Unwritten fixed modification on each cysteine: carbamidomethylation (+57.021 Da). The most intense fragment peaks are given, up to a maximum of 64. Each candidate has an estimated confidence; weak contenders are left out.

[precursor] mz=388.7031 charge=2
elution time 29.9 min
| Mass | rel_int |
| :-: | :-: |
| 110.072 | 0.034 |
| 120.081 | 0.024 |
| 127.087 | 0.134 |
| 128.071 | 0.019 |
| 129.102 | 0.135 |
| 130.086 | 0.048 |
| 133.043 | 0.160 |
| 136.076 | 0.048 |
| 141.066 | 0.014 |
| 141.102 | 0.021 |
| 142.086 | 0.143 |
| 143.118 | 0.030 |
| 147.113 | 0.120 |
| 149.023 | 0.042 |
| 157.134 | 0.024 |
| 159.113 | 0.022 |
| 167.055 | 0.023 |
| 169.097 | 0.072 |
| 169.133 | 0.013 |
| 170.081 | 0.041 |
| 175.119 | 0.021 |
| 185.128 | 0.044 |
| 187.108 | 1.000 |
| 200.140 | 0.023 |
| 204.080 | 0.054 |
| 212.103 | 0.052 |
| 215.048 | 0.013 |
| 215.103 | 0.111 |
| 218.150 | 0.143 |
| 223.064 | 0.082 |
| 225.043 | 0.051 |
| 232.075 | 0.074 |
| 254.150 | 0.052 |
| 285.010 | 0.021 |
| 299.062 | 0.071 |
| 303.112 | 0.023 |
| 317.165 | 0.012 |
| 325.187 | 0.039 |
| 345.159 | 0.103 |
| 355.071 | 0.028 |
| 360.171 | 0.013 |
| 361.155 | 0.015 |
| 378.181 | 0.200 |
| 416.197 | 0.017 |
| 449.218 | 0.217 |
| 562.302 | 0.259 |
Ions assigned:
mz,ion
147.113,y1 +K
218.150,y2 +A
378.181,y3 +C
449.218,y4 +A
562.302,y5 +L
215.103,b2 +DV
129.102,y1-H2O
130.086,y1-NH3
200.140,y2-H2O
360.171,y3-H2O
361.155,y3-NH3
187.108,a2
157.134,internal LA-CO
185.128,internal LA
204.080,internal AC-CO
232.075,internal AC
303.112,internal ACA
345.159,internal LAC
416.197,internal LACA
133.043,immonium C(cam)
Best match: DVLACAK
ID confidence: 99%
PTMs: only the fixed ones
Calculated mass: 775.3898 Da
Precursor error: +2.3 ppm
Bond coverage: 5 of 6
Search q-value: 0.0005
Source protein: Complement component C8 beta chain (C8B, A0A3Q2LBD1)
Location: 374-380
Organism: Equus caballus
Stretches of unproven order: D1-V2

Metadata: Sample origin: Equus caballus. Sample details: material: synovial fluid; extract: ProteoMiner depleted. The proteins underwent trypsin digestion. Instrument: Q Exactive.